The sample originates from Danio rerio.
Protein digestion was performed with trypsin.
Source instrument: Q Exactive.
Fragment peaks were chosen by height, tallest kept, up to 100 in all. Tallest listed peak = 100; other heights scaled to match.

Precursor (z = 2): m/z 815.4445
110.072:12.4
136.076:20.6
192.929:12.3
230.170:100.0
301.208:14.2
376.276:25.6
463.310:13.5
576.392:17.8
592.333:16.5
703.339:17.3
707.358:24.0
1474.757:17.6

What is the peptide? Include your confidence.
[TMT6plex]-AYQDAFEISK[TMT6plex] (prob. 99%)

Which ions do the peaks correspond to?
{"y1": 376.276, "y2": 463.310, "y3": 576.392, "b1": 301.208, "b3": 592.333, "b4": 707.358, "immonium Y": 136.076, "cleaved tag": 230.170}

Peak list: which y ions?
y1, y2 and y3.

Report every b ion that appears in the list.
b1, b3 and b4.

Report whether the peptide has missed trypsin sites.
No.

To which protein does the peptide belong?
14-3-3 protein beta/alpha-A (ywhaba, Q5PRD0), residues 148 to 157 (other genes whose proteins hold it: 1).